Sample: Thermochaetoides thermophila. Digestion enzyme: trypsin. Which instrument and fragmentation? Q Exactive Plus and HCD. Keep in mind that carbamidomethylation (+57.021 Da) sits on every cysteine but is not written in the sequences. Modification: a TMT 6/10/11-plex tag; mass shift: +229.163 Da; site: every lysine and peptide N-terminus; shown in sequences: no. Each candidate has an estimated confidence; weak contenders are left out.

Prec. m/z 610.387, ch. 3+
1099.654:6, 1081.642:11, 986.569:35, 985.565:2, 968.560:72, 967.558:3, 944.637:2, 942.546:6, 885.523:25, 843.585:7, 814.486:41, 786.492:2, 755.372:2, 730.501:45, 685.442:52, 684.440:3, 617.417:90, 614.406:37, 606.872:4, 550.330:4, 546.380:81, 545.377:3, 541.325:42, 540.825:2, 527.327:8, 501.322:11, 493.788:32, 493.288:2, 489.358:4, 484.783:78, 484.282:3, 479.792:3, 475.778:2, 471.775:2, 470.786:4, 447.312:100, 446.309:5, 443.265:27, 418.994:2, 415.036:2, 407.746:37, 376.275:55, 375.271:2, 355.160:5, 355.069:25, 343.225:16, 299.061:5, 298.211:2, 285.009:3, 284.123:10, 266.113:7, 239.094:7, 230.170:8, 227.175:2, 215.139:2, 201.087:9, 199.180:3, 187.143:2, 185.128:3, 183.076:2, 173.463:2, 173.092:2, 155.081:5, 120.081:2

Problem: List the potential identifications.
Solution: SLALAEATLLAVAK (prob. 99%)

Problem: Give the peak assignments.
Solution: 155.08 (internal-AT-H2O) | 173.09 (internal-AT) | 183.08 (internal-AE-H2O) | 185.13 (internal-LA) | 187.14 (internal-TL-CO) | 199.18 (internal-LL-CO) | 201.09 (internal-AE) | 215.14 (internal-TL) | 227.18 (internal-LL) | 230.17 (intact tag) | 298.21 (internal-LAL) | 376.28 (y1) | 447.31 (y2) | 501.32 (b3) | 546.38 (y3) | 614.41 (b4) | 617.42 (y4) | 685.44 (b5) | 730.50 (y5) | 786.49 (a6) | 814.49 (b6) | 843.59 (y6) | 885.52 (b7) | 944.64 (y7) | 968.56 (b8-H2O) | 986.57 (b8) | 1081.64 (b9-H2O) | 1099.65 (b9)

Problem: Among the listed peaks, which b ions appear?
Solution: b3, b4, b5, b6, b7, b8 and b9.

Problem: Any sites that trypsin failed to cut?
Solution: No site was missed.